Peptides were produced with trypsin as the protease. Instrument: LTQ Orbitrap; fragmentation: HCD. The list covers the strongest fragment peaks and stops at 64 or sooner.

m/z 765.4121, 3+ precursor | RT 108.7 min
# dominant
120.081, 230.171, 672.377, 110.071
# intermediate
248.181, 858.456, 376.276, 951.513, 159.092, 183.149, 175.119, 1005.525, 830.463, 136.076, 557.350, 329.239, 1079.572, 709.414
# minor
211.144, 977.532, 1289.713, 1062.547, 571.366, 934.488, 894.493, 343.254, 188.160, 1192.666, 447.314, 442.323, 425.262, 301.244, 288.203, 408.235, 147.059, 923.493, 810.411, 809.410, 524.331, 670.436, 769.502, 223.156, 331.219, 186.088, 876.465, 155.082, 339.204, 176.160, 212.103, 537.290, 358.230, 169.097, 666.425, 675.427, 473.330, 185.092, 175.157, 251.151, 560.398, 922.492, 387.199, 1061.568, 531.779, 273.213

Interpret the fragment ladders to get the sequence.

The precursor ion at m/z 765.4121 carries charge 3+, so its neutral mass is 2293.214 Da.

Start at 19.018 (water plus a proton) and follow the y series from the C-terminus:
y1 175.119: +156.101 = R
y2 288.203: +113.084 = L/I
y3 425.262: +137.059 = H
y4 524.331: +99.069 = V
y6 709.414: +185.083 = a gap consistent with A + N, or G + Q
y8 894.493: +185.079 = a gap consistent with A + N, or G + Q
y9 951.513: +57.020 = G
y10 1079.572: +128.059 = Q
y11 1192.666: +113.094 = L/I
y12 1289.713: +97.047 = P
Beyond the last y ion, up to the whole peptide (MH+): 1004.51 = a gap (residues unknown)

Take a proton (1.007) as the start and read the b series from the N-terminus:
b1 329.239: +328.232 = V with the terminal +229.16
b2 442.323: +113.084 = L/I
b3 557.350: +115.027 = D
b4 672.377: +115.027 = D
b5 858.456: +186.079 = W
b6 1005.525: +147.069 = F

So far the sequence reads [+229.1629]-VLDDWFPLQG<185.079><185.083>VHLR, with masses in place of the unread parts. L = Leu or Ile.

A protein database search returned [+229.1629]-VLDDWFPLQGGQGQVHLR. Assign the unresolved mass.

185.079 Da is GQ, whose residues add up to 185.080.
185.083 Da is GQ, whose residues add up to 185.080.
The peptide's calculated mass is 2293.217 Da.

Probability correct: 99%
Fragment assignments: F immonium 120.08, intact tag 230.17, b4 672.38, H immonium 110.07, b5 858.46, y9 951.51, W immonium 159.09, PL-CO internal 183.15, y1 175.12, b6 1005.53, a5 830.46, b3 557.35, b1 329.24, y10 1079.57, y6 709.41, PL internal 211.14, a6 977.53, y12 1289.71, y10-NH3 1062.55, y9-NH3 934.49, y8 894.49, y11 1192.67, b2 442.32, y3 425.26, a1 301.24, y2 288.20, y3-NH3 408.24, y4 524.33, HL-CO internal 223.16, QG internal 186.09, PLQ internal 339.20, HL internal 251.15, y10-NH3++ 531.78